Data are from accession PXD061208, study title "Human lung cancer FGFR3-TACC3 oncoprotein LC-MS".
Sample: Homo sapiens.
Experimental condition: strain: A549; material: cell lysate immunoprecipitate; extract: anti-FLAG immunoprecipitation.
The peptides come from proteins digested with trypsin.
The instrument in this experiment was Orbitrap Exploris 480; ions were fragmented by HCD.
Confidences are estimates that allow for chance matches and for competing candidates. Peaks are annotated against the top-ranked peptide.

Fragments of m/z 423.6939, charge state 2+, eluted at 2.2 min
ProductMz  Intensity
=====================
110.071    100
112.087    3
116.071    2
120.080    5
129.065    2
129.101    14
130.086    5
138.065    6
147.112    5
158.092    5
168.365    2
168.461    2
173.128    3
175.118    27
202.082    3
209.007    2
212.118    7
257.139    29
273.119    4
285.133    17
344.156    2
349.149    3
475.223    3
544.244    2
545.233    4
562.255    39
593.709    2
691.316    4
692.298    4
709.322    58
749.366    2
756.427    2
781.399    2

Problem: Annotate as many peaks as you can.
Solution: 175.118: y1 | 475.223: y4 | 562.255: y5 | 709.322: y6 | 285.133: b2 | 158.092: y1-17 | 273.119: y2-17 | 344.156: y3-17 | 544.244: y5-18 | 545.233: y5-17 | 691.316: y6-18 | 692.298: y6-17 | 257.139: a2 | 202.082: int(SN) | 349.149: int(FSN) | 110.071: imm. H | 112.087: imm. R-17 | 120.080: imm. F

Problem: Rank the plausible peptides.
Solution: HFSNADR
Confidence: confident, 99%

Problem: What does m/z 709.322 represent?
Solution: Peak m/z 709.322 -> y6: the last 6 residues (FSNADR), charge 1+.

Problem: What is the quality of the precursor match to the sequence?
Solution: m/z (calc) = 423.6963; error = -5.6 ppm.

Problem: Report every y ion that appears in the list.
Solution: y1, y4, y5 and y6.